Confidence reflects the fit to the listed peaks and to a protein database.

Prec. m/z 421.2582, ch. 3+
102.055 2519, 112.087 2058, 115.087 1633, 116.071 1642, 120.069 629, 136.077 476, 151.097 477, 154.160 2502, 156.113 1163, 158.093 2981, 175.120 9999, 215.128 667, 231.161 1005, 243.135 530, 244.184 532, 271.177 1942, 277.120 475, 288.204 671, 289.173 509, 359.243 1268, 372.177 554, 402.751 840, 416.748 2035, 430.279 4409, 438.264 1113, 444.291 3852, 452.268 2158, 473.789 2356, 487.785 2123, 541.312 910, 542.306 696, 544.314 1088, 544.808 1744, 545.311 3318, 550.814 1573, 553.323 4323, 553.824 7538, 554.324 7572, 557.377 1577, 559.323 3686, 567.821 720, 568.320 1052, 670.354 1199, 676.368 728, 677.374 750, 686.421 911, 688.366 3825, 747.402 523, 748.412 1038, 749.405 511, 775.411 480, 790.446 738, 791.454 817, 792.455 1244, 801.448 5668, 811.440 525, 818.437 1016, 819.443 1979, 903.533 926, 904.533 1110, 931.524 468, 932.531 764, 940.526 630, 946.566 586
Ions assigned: 175.120 [y1 +R]; 288.204 [y2 +L]; 359.243 [y3 +A]; 430.279 [y4 +A]; 559.323 [y5 +E]; 688.366 [y6 +E]; 801.448 [y7 +L]; 231.161 [b1^2 +(tmtpro)-R]; 416.748 [b4^2 +LEE]; 903.533 [b5 +A]; 452.268 [b5^2]; 487.785 [b6^2 +A]; 158.093 [y1-NH3]; 271.177 [y2-NH3]; 541.312 [y5-H2O]; 670.354 [y6-H2O]; 557.377 [b2-NH3]; 686.421 [b3-NH3]; 243.135 [internal-LE]; 372.177 [internal-LEE]; 102.055 [Imm-E]; 112.087 [Imm-R-NH3]
Ranked matches:
- (tmtpro)-RLEEAALR (confidence 99%)
PTMs: a TMTpro tag on the N-terminus
Cleavages seen: 7 of 7
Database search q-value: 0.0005
Source protein: PAT complex subunit CCDC47 (Ccdc47, Q9D024)
Taxon: Mus musculus
Precursor neutral mass: 1260.753 Da
Order not shown by the fragments: none

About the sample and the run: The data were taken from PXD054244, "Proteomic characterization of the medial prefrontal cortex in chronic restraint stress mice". Biological source: Mus musculus. enzyme=trypsin. Measured on Orbitrap Fusion Lumos.